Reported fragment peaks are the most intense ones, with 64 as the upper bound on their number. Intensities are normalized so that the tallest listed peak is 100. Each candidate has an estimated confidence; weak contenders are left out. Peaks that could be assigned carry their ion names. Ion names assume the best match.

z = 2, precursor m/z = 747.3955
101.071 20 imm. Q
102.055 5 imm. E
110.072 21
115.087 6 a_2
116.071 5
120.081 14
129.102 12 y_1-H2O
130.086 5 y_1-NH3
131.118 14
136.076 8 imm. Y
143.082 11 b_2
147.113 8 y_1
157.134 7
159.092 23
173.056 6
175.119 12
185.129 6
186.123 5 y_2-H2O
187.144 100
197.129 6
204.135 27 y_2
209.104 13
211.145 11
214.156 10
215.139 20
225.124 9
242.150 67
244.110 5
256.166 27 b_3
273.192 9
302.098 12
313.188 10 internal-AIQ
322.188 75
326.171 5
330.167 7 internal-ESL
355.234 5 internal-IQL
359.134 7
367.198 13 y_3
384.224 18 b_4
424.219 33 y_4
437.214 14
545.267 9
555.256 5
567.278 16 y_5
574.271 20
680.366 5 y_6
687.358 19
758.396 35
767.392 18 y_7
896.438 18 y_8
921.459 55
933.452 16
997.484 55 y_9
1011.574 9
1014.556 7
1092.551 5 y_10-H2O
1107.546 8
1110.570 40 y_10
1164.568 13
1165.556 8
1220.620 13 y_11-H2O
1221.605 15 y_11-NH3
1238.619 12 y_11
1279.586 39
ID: AAIQLTESLE(+14.02)GYGK 90%
Monoisotopic mass: 1492.7773 Da | Precursor error: -0.6 ppm | Explained intensity: 37% | Protein: UDP-N-acetylmuramoyl-tripeptide--D-alanyl-D-alanine ligase (murF, P96613) | Species: Bacillus subtilis | Precursor neutral mass: 1492.776 Da

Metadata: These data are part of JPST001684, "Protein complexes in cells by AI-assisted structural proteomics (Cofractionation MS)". Material from Bacillus subtilis subsp. subtilis str. 168 was analysed. Experimental condition: strain: 168. The protein sample was treated with trypsin for digestion. Tandem mass spectra were obtained on Q Exactive.